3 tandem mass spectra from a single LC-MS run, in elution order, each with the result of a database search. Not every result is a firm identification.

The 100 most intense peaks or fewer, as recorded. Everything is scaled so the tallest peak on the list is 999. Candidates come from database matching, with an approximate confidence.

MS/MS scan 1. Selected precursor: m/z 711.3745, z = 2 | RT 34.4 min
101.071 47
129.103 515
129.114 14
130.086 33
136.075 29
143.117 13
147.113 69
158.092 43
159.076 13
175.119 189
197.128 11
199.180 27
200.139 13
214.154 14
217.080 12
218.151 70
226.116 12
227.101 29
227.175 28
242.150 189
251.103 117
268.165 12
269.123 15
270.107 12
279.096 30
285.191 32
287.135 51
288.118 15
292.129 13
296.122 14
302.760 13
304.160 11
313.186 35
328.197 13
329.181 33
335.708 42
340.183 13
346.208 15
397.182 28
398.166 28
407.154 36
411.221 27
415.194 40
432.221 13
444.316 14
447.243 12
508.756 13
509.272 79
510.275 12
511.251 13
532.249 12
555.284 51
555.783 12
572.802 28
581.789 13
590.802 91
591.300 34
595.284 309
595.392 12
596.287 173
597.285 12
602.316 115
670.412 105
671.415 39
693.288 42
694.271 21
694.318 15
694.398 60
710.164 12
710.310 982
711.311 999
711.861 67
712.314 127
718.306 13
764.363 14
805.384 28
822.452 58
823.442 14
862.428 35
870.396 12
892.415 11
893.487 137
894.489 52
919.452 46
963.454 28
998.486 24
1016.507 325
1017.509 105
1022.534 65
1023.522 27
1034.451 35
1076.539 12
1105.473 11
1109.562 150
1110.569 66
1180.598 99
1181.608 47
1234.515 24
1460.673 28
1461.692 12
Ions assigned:
a(2): 101.071
y(1)-H2O: 129.103
y(1)-NH3: 130.086
imm. Y: 136.075
y(1): 147.113
y(2)-H2O: 200.139
a(3): 214.154
y(2): 218.151
b(3): 242.150
ASE-H2O internal: 270.107
a(4): 285.191
ASE internal: 288.118
b(4): 313.186
y(3)-H2O: 328.197
y(3)-NH3: 329.181
y(3): 346.208
y(7)++: 447.243
y(4): 509.272
y(4) 13C: 510.275
b(6)-H2O: 511.251
y(9)++: 555.284
y(9)++ 13C: 555.783
y(10)++: 590.802
y(10)++ 13C: 591.300
y(6): 822.452
y(7): 893.487
y(7) 13C: 894.489
y(8): 1022.534
b(10): 1076.539
y(9): 1109.562
y(9) 13C: 1110.569
y(10): 1180.598
y(10) 13C: 1181.608
Call: AGIASEAQK(+57.02)YQAK - 75%
Observed mass: 1420.734 Da

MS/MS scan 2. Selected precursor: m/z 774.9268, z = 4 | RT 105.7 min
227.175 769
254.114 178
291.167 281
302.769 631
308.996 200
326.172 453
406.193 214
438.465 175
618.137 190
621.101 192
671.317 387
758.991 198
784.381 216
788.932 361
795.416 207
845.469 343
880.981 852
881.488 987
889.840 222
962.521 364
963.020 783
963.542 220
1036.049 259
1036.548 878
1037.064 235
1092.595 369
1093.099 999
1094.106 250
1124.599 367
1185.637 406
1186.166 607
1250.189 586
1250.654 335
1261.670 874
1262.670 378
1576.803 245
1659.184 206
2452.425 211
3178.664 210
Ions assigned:
b(2): 227.175
y(3): 291.167
PVE internal: 326.172
y(4): 406.193
y(6): 671.317
y(7): 784.381
y(14)++: 788.932
b(8)-H2O: 795.416
y(15)++: 845.469
y(16)++: 880.981
y(16)++ 13C: 881.488
y(17)++: 962.521
y(17)++ 13C: 963.020
y(18)++: 1036.049
y(18)++ 13C: 1036.548
y(19)++: 1092.595
y(19)++ 13C: 1093.099
y(10): 1124.599
y(21)++: 1185.637
y(22)++: 1250.189
y(11): 1261.670
y(11) 13C: 1262.670
Call: LLSSPVESVLFYAITTLHNLLLHQDGSK selected as M+1 - 99%
Modified residues: none
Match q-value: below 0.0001
Observed mass: 3095.678 Da (M+1 peak)

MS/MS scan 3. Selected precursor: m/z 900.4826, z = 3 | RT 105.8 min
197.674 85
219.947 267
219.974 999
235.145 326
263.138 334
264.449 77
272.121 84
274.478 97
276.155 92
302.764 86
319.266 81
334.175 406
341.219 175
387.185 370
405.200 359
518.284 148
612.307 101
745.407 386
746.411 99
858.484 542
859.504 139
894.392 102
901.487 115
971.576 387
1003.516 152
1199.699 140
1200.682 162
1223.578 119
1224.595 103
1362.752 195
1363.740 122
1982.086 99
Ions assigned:
a(2): 235.145
b(2): 263.138
y(2): 276.155
b(3): 334.175
LIN internal: 341.219
y(3)-H2O: 387.185
y(3): 405.200
y(4): 518.284
y(6): 745.407
y(6) 13C: 746.411
y(7): 858.484
y(8): 971.576
b(10): 1003.516
y(10): 1199.699
b(12): 1223.578
y(11): 1362.752
Call: VYAVAGDVLDGYLYDLLINLLEEK selected as M+1 - 99%
Modified residues: none
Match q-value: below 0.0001
Observed mass: 2698.426 Da (M+1 peak)

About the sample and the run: The sample derives from Drosophila melanogaster. Sample details: material: flight muscle. The protease here was trypsin. Instrument used: Q Exactive HF. Fragmentation used: HCD.